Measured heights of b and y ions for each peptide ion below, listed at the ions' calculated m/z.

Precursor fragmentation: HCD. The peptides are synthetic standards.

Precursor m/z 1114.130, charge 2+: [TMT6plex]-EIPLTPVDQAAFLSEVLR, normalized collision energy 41
175.119:10 "y1"
288.203:2 "y2"
359.213:100 "b1"
387.271:5 "y3"
472.297:31 "b2"
516.314:2 "y4"
569.350:7 "b3"
603.346:3 "y5"
682.434:7 "b4"
716.430:2 "y6"
783.481:8 "b5"
863.499:2 "y7"
934.536:3 "y8"
979.603:1 "b7"
1005.573:3 "y9"
1133.631:15 "y10"
1248.658:2 "y11"
1444.779:6 "y13"
1755.964:2 "y16"

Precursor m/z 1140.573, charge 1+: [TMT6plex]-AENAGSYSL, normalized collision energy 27
301.207:27 "b1"
382.197:2 "y3"
430.250:55 "b2"
544.293:54 "b3"
615.330:75 "b4"
672.351:45 "b5"
711.331:2 "y7"
759.383:80 "b6"
840.373:4 "y8"
922.447:100 "b7"
1009.479:69 "b8"

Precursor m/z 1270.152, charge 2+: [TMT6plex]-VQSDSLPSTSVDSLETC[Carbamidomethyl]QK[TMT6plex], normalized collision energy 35
329.239:41 "b1"
376.276:52 "y1"
457.297:28 "b2"
504.334:21 "y2"
544.329:7 "b3"
659.356:100 "b4"
664.365:34 "y3"
746.388:93 "b5"
765.413:41 "y4"
859.472:93 "b6"
894.455:28 "y5"
956.525:10 "b7"
1007.539:14 "y6"
1043.557:10 "b8"
1094.571:69 "y7"
1144.605:7 "b9"
1209.598:31 "y8"
1231.637:7 "b10"
1308.667:7 "y9"
1395.699:17 "y10"
1445.732:17 "b12"
1496.746:7 "y11"
1532.764:7 "b13"
1583.778:7 "y12"
1680.831:72 "y13"
1774.891:7 "b15"
1880.947:10 "y15"

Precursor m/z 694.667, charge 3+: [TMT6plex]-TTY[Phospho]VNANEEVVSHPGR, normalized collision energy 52
175.119:66 "y1"
232.140:10 "y2"
233.630:3 "y4 2+"
277.146:1 "y5 2+"
329.193:100 "y3"
331.218:56 "b1"
432.266:95 "b2"
466.252:13 "y4"
553.284:23 "y5"
652.353:18 "y6"
675.295:61 "b3"
751.421:7 "y7"
774.364:19 "b4"
880.464:4 "y8"
888.407:15 "b5"
959.444:3 "b6"
1009.506:1 "y9"

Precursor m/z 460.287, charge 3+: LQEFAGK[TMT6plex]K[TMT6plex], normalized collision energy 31
242.150:14 "b2"
367.270:2 "y2 2+"
371.193:4 "b3"
376.276:15 "y1"
395.781:22 "y3 2+"
431.300:27 "y4 2+"
504.834:40 "y5 2+"
569.355:100 "y6 2+"
633.385:6 "y7 2+"

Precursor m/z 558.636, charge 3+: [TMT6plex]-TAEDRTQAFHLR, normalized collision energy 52
175.119:100 "y1"
213.135:11 "y3 2+"
288.203:18 "y2"
331.218:31 "b1"
401.716:4 "b5 2+"
402.255:30 "b2"
425.262:14 "y3"
452.240:4 "b6 2+"
516.270:16 "b7 2+"
531.298:25 "b3"
551.788:7 "b8 2+"
572.330:8 "y4"
643.367:13 "y5"
646.325:29 "b4"
771.426:8 "y6"
872.474:5 "y7"

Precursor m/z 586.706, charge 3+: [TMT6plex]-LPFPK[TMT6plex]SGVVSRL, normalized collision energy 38
132.102:1 "y1"
343.254:52 "b1"
440.307:2 "b2"
474.303:1 "y4"
521.347:6 "b5 2+"
537.845:2 "y8 2+"
564.863:2 "b6 2+"
586.372:59 "y9 2+"
587.375:100 "b3"
593.373:10 "b7 2+"
630.393:3 "y6"
642.908:18 "b8 2+"
659.906:6 "y10 2+"
692.442:7 "b9 2+"
708.432:98 "y11 2+"
717.425:4 "y7"
735.958:4 "b10 2+"
1171.736:3 "y9"

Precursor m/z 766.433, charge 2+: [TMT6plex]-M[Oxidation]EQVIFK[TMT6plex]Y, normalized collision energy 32
506.248:18 "b2"
539.339:48 "y2"
634.307:23 "b3"
675.896:65 "b7 2+"
686.407:100 "y3"
733.375:36 "b4"
799.492:79 "y4"
846.459:34 "b5"
898.560:44 "y5"
993.528:12 "b6"
1026.619:46 "y6"
1155.661:49 "y7"

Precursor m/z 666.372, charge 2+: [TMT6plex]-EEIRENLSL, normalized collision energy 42
132.102:20 "y1"
219.134:36 "y2"
332.218:5 "y3"
359.213:47 "b1"
379.224:27 "b4 2+"
443.745:14 "b5 2+"
487.269:13 "y8 2+"
488.255:100 "b2"
500.767:34 "b6 2+"
557.309:11 "b7 2+"
575.304:2 "y5"
600.825:18 "b8 2+"
601.339:67 "b3"
731.405:20 "y6"
757.441:1 "b4"
844.489:29 "y7"
886.483:3 "b5"
973.531:14 "y8"
1000.526:4 "b6"

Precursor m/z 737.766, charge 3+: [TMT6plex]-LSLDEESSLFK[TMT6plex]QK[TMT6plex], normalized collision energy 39
343.254:100 "b1"
376.276:78 "y1"
430.286:56 "b2"
431.300:34 "y3 2+"
504.334:68 "y2"
504.834:32 "y4 2+"
543.370:20 "b3"
561.376:24 "y5 2+"
604.892:16 "y6 2+"
648.408:32 "y7 2+"
658.397:88 "b4"
712.929:18 "y8 2+"
777.451:38 "y9 2+"
787.440:32 "b5"
834.964:16 "y10 2+"
854.482:18 "b11 2+"
861.592:20 "y3"
891.506:10 "y11 2+"
916.482:22 "b6"
918.511:10 "b12 2+"
935.022:34 "y12 2+"
1003.515:10 "b7"
1008.661:20 "y4"
1090.547:14 "b8"
1121.745:6 "y5"
1203.631:8 "b9"
1208.777:4 "y6"
1295.809:4 "y7"
1350.699:6 "b10"
1553.894:2 "y9"

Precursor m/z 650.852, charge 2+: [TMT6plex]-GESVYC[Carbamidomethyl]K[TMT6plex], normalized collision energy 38
287.192:34 "b1"
376.276:76 "y1"
416.234:72 "b2"
503.266:78 "b3"
536.306:69 "y2"
602.335:88 "b4"
699.370:100 "y3"
765.398:67 "b5"
798.438:24 "y4"
885.470:51 "y5"
925.429:16 "b6"
1014.513:13 "y6"